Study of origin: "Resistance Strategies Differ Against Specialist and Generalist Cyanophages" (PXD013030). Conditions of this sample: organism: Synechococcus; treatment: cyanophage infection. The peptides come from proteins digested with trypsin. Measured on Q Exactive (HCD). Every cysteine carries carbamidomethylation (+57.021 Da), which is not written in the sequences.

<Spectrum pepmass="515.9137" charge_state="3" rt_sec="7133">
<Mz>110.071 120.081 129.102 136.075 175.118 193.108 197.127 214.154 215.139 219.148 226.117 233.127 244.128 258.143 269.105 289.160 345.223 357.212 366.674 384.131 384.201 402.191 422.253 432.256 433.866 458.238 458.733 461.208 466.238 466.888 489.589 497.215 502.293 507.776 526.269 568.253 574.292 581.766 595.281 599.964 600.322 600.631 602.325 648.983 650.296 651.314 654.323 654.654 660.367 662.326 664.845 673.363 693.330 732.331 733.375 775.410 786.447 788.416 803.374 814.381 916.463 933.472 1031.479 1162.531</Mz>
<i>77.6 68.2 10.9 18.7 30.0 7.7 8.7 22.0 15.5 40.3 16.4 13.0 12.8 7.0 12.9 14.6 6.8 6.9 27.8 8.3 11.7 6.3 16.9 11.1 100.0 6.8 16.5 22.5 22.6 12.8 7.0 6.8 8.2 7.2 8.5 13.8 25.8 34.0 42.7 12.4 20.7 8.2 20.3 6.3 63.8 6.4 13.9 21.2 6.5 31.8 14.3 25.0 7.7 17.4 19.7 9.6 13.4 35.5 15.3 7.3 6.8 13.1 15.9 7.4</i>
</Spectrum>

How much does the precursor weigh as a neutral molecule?
Mass (neutral) 1544.719 Da, computed as (m/z − 1.00728) × 3.

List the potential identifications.
FVHMDIAHEYQR (99%)

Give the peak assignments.
y1	175.118
y3	466.238
y4	595.281
y5	732.331
y5 2+	366.674
y6	803.374
y6 2+	402.191
y7	916.463
y7 2+	458.733
y8	1031.479
y9	1162.531
y9 2+	581.766
y10 2+	650.296
y10 3+	433.866
y11 3+	466.888
b3	384.201
b7	814.381
a2	219.148
internal HM	269.105
internal HMD	384.131
internal HMDI	497.215
imm. H	110.071
imm. F	120.081
imm. Y	136.075
Probable co-eluting peptide: VGTLCVIDR [z=2] - b3 258.143, y4 502.293, y5 662.326, y6 775.410, y8 933.472